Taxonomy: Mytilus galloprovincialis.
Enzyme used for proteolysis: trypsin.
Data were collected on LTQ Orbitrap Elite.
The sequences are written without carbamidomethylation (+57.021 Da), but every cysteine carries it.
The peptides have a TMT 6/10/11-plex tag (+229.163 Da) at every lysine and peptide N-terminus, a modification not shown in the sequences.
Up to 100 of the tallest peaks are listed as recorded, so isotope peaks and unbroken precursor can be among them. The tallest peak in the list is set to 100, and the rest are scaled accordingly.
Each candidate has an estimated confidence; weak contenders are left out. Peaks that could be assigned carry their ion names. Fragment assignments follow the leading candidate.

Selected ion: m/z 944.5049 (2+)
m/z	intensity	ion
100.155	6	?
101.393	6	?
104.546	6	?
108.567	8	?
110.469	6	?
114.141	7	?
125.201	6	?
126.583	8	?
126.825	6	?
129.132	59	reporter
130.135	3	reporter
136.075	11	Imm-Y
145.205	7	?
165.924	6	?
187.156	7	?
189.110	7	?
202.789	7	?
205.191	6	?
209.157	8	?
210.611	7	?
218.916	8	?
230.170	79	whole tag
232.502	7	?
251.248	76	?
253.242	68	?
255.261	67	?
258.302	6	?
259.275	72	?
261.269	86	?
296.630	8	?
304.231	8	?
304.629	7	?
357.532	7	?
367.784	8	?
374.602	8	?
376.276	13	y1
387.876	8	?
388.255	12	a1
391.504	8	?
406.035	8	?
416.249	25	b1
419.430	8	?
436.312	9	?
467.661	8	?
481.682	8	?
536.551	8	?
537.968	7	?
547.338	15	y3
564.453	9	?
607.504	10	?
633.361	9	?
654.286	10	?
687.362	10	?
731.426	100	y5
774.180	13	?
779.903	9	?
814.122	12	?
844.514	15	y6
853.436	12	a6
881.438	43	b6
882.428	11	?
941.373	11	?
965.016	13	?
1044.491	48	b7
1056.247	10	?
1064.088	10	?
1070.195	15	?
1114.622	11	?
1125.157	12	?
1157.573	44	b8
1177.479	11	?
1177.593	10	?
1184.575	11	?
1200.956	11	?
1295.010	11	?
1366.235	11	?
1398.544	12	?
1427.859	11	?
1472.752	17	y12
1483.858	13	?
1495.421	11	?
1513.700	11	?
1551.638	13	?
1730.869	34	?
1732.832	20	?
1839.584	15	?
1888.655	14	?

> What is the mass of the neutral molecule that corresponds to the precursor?
1886.995 Da, i.e. (m/z − 1.00728) × 2.

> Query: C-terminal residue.
Lysine, written K.

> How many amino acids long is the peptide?
13 amino acid residues.

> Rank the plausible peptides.
WTGSGYYLPSGNK
Confidence: secure, 99%
Close rivals: none found

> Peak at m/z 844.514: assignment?
mz=844.514; ion=y6; description=the last 6 residues (LPSGNK), charge 1+

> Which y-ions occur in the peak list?
y1, y3, y5, y6 and y12.

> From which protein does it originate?
Uncharacterized protein (MGAL_10B034925, A0A8B6FB62), residues 122 to 134.

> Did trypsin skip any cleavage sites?
None.